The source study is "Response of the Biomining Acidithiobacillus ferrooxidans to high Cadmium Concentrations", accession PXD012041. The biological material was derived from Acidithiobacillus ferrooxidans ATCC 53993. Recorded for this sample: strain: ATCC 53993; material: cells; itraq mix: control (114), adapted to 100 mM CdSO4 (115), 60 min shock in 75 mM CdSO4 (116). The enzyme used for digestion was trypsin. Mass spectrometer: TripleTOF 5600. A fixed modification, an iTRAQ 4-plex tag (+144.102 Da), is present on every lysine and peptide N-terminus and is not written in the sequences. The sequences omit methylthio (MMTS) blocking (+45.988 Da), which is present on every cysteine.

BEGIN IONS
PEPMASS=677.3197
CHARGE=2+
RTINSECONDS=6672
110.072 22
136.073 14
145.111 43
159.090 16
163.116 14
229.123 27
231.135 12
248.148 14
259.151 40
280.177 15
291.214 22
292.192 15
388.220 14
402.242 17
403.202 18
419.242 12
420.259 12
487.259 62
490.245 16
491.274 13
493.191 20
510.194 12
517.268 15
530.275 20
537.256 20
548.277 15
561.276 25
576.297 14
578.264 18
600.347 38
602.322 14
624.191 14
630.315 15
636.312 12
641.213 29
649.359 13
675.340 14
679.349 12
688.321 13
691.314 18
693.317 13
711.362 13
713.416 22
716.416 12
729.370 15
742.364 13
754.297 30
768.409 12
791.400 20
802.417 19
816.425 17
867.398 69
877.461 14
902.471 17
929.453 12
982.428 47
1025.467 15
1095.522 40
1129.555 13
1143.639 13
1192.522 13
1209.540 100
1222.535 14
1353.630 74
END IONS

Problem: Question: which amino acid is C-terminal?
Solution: R = arginine.

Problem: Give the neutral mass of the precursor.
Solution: Mass (neutral) 1352.625 Da, computed as (m/z − 1.00728) × 2.

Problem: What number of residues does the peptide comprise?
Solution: A total of 10 residues.

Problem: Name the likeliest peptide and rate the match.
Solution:
1. NLDLIMGCER (confidence 99%)

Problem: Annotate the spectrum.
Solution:
m/z 641.213: y5+
m/z 754.297: y6+
m/z 867.398: y7+
m/z 982.428: y8+
m/z 259.151: b1+
m/z 487.259: b3+
m/z 600.347: b4+
m/z 624.191: y5-NH3+
m/z 1353.630: prec+